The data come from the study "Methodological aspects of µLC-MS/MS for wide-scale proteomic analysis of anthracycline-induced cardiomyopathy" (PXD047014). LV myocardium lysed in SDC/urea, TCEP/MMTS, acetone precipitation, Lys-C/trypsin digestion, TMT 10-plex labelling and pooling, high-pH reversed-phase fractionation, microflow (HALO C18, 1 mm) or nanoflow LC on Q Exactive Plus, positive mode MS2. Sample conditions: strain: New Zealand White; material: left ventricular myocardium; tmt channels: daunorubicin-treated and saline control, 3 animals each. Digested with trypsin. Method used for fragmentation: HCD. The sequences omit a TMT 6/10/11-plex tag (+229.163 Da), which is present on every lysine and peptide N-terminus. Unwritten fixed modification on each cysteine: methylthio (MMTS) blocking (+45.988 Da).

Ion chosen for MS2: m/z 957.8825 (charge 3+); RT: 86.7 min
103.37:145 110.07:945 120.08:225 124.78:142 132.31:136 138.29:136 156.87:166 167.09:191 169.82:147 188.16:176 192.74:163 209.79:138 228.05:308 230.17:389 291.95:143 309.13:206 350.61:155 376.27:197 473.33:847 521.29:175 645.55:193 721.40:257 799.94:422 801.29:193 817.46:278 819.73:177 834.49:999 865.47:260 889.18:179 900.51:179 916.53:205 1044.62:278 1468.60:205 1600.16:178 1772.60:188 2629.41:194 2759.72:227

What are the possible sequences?
1. YQSLLPLFVGHNMLLVSQEPK (prob. 99%)

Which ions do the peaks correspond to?
ion	m/z
b5	834.49
immonium H	110.07
y2	473.33
b12^2+	799.94
cleaved tag	230.17
b7	1044.62
y5	817.46
b13^2+	865.47
b4	721.40
immonium F	120.08
int GHN	309.13
y6	916.53
y1	376.27
b2	521.29

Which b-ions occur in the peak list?
b2, b4, b5, b7, b12 and b13.

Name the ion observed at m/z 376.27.
Peak m/z 376.27 -> y1: the last residue (K), charge 1+.

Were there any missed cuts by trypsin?
None present.

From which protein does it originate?
Large ribosomal subunit protein uL10m (MRPL10, G1SX89), residues 140 to 160.